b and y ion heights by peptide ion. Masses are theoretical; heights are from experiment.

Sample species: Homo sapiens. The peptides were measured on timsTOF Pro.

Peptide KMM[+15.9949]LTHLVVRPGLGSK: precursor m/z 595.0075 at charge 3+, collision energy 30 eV
(234.145 33) y2
(260.143 54) b2
(379.688 73) b6 2+
(407.178 18) b3
(456.785 51) y9 2+
(513.327 42) y10 2+
(520.262 8) b4
(558.325 32) y6
(581.856 58) y11 2+
(613.349 40) b10 2+
(621.310 27) b5
(632.380 67) y12 2+
(688.922 36) y13 2+
(714.426 24) y7
(758.369 18) b6
(762.440 62) y14 2+
(775.439 32) b14 2+
(813.494 100) y8
(818.955 42) b15 2+
(827.960 39) y15 2+
(912.562 38) y9
(1025.647 28) y10

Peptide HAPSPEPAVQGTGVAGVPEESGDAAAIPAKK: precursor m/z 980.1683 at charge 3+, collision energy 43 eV
(393.188 18) b4
(443.298 50) y4
(507.754 46) b10 2+
(536.265 35) b11 2+
(556.382 18) y5
(579.312 47) y12 2+
(615.299 53) b13 2+
(619.283 100) b6
(627.419 43) y6
(664.833 44) b14 2+
(692.359 85) y14 2+
(700.352 58) b15 2+
(728.863 43) b16 2+
(741.894 31) y15 2+
(769.493 34) y8
(770.404 63) y16 2+
(778.397 37) b17 2+
(787.373 41) b8
(826.923 36) b18 2+
(884.520 35) y9
(886.442 11) b9
(934.492 45) y20 2+
(941.541 7) y10
(1014.500 34) b10
(1027.032 45) y22 2+
(1028.573 60) y11
(1071.522 28) b11
(1076.566 45) y23 2+
(1085.506 9) b23 2+
(1156.543 41) b25 2+
(1157.616 16) y12
(1160.611 42) y25 2+
(1172.569 47) b12
(1192.062 16) b26 2+
(1229.591 31) b13
(1286.659 34) y13
(1365.701 34) y29 2+
(1383.711 9) y14
(1456.718 7) b16
(1539.801 8) y16
(1555.786 7) b17

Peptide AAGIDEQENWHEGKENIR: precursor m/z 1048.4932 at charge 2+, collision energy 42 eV
(428.214 46) b5
(531.289 87) y4
(716.405 76) y6
(814.358 32) b8
(845.448 100) y7
(982.506 54) y8
(1114.480 56) b10
(1168.586 45) y9
(1565.698 18) b14

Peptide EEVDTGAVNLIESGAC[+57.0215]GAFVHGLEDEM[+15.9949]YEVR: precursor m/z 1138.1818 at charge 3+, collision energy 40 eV
(259.092 80) b2
(473.188 19) b4
(574.235 40) b5
(631.257 58) b6
(697.306 21) y11 2+
(702.294 23) b7
(801.362 26) b8
(915.405 41) b9
(964.419 43) y16 2+
(1028.449 50) y18 2+
(1028.490 27) b10
(1071.965 54) y19 2+
(1136.486 41) y20 2+
(1141.573 18) b11
(1256.546 20) y10
(1306.591 100) y23 2+
(1357.648 37) b13
(1642.248 42) y30 2+

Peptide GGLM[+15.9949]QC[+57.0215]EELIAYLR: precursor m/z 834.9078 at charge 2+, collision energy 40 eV
(228.134 30) b3
(288.203 24) y2
(375.170 64) b4
(451.266 100) y3
(503.228 25) b5
(522.303 32) y4
(635.388 28) y5
(663.259 34) b6
(748.472 35) y6
(792.302 21) b7
(877.514 28) y7
(921.344 13) b8
(1006.557 19) y8
(1034.428 6) b9
(1147.512 21) b10
(1166.587 36) y9
(1218.549 22) b11
(1294.646 6) y10

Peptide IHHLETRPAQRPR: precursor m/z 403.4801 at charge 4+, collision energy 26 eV
(251.150 100) b2
(272.172 30) y2
(278.669 64) y4 2+
(314.188 45) y5 2+
(362.714 82) y6 2+
(366.195 59) b6 2+
(388.209 6) b3
(440.765 70) y7 2+
(491.289 86) y8 2+
(501.293 8) b4
(555.810 64) y9 2+
(556.331 33) y4
(612.352 50) y10 2+
(627.369 17) y5
(680.881 38) y11 2+
(724.421 53) y6

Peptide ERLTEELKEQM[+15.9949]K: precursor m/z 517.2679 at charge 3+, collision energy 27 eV
(286.151 30) b2
(294.148 42) y2
(340.176 43) y5 2+
(379.688 45) b6 2+
(396.718 45) y6 2+
(399.235 38) b3
(422.207 30) y3
(461.239 65) y7 2+
(500.277 34) b8 2+
(500.283 56) b4
(551.249 53) y4
(564.798 14) b9 2+
(576.284 25) y9 2+
(628.828 74) b10 2+
(629.325 73) b5
(679.344 57) y5
(758.368 100) b6
(792.428 6) y6
(871.452 30) b7
(921.471 6) y7
(999.547 8) b8
(1050.514 15) y8
(1128.589 13) b9

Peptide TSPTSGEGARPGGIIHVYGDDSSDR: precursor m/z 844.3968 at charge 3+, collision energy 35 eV
(464.210 78) y4
(575.742 71) y10 2+
(579.237 88) y5
(632.284 74) y11 2+
(660.284 11) b7
(691.357 62) b15 2+
(694.264 55) y6
(717.336 97) y13 2+
(751.285 66) y7
(759.887 64) b16 2+
(794.374 66) y15 2+
(809.421 84) b17 2+
(872.424 11) y16 2+
(890.952 79) b18 2+
(907.943 71) y17 2+
(914.349 84) y8
(936.453 46) y18 2+
(944.443 30) b10
(976.977 46) b20 2+
(1013.417 48) y9
(1029.485 54) y20 2+
(1034.490 60) b21 2+
(1041.496 68) b11
(1073.001 88) y21 2+
(1098.517 40) b12
(1123.525 100) y22 2+
(1150.476 52) y10
(1172.052 49) y23 2+
(1179.036 79) b24 2+
(1215.568 40) y24 2+

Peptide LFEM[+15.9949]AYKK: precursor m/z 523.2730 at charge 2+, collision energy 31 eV
(261.160 30) b2
(275.208 19) y2
(390.202 39) b3
(438.271 100) y3
(509.308 40) y4
(537.238 21) b4
(656.344 28) y5
(771.338 57) b6
(785.386 92) y6
(932.455 57) y7

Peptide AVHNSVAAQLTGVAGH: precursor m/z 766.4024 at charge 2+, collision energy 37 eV
(213.098 54) y2
(284.135 100) y3
(308.172 61) b3
(422.215 45) b4
(440.225 44) y5
(509.247 51) b5
(541.273 43) y6
(608.315 65) b6
(654.357 51) y7
(679.352 38) b7
(750.389 17) b8
(782.416 65) y8
(853.453 63) y9
(878.448 37) b9
(924.490 34) y10
(991.532 42) b10
(1023.558 33) y11
(1092.580 22) b11
(1110.590 35) y12
(1149.601 15) b12
(1224.633 21) y13
(1248.670 20) b13
(1376.728 37) b15

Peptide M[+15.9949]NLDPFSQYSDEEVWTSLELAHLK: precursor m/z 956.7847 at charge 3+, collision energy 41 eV
(260.197 41) y2
(262.086 22) b2
(375.170 54) b3
(397.256 93) y3
(468.293 34) y4
(490.197 100) b4
(506.295 32) y9 2+
(581.377 29) y5
(587.249 12) b5
(599.335 31) y10 2+
(648.869 43) y11 2+
(710.420 30) y6
(713.390 34) y12 2+
(734.318 32) b6
(777.912 32) y13 2+
(821.350 20) b7
(823.504 29) y7
(835.425 36) y14 2+
(878.941 59) y15 2+
(910.536 57) y8
(949.408 5) b8
(960.473 30) y16 2+
(1011.583 43) y9
(1068.018 25) y18 2+
(1112.472 5) b9
(1141.552 22) y19 2+
(1190.079 40) y20 2+
(1197.663 22) y10
(1199.504 15) b10
(1247.592 57) y21 2+
(1296.731 15) y11
(1304.134 21) y22 2+
(1314.531 18) b11
(1361.156 30) y23 2+
(1361.621 45) b23 2+
(1554.816 50) y13

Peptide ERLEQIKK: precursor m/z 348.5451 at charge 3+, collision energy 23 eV
(275.208 62) y2
(286.151 69) b2
(323.200 43) y5 2+
(328.672 29) b5 2+
(388.292 50) y3
(399.235 47) b3
(449.261 62) b7 2+
(516.350 45) y4
(528.278 100) b4
(645.393 43) y5
(656.336 31) b5

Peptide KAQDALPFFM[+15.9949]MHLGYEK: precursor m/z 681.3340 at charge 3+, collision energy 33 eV
(200.139 46) b2
(276.155 6) y2
(373.695 41) y6 2+
(439.215 58) y7 2+
(439.219 24) y3
(443.225 31) b4
(496.240 26) y4
(509.771 35) b9 2+
(512.733 60) y8 2+
(514.262 31) b5
(586.267 36) y9 2+
(609.324 29) y5
(627.346 100) b6
(659.802 50) y10 2+
(708.328 36) y11 2+
(724.399 54) b7
(746.383 83) y6
(800.389 31) y13 2+
(802.392 15) b14 2+
(857.902 36) y14 2+
(871.467 36) b8
(877.424 41) y7
(883.923 33) b15 2+
(948.445 30) b16 2+
(1018.536 42) b9
(1165.571 29) b10
(1171.527 17) y9
(1296.612 31) b11